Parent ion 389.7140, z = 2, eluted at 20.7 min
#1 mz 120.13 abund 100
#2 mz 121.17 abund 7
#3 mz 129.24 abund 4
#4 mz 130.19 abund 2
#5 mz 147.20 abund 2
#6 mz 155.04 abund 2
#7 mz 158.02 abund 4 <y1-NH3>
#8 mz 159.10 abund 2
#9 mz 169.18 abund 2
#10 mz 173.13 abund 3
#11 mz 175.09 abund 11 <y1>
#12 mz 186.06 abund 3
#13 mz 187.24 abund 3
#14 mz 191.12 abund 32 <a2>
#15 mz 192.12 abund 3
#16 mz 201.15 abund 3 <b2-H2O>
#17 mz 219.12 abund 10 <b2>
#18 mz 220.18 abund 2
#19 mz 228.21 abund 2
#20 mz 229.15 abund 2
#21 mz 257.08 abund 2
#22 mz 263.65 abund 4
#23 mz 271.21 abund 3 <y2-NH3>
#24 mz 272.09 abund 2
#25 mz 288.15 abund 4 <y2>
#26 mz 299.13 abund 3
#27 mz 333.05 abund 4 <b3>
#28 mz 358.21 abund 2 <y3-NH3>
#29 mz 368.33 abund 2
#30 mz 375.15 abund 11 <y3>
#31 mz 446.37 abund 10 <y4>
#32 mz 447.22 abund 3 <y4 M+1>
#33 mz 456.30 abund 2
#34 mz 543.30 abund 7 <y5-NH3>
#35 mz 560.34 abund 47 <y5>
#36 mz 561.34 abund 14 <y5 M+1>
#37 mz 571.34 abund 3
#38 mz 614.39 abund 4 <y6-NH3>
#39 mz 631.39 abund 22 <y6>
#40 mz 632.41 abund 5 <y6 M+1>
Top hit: FANASIR (firm, 99%)
Elemental formula: C34H55N11O10
Intensity explained: 56%
Backbone bonds with an ion: 6 of 6
Source protein: DUF3126 family protein (BK022_08640, A0A1S1P720)
Residues: 17-23
Protein's organism: Methylorubrum extorquens
Measured neutral mass: 777.413 Da

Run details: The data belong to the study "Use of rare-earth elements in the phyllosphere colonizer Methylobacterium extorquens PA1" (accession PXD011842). The sample derives from Methylorubrum extorquens PA1. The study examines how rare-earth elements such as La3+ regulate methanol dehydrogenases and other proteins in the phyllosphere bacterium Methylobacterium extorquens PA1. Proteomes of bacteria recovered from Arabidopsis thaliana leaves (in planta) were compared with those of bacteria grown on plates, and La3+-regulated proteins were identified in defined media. Experimental condition: strain: PA1; material: bacterial cells. Digestion enzyme: trypsin. Fragmentation: HCD; instrument: Orbitrap Fusion. Fragments were measured at unit resolution, so match them within 0.5 m/z.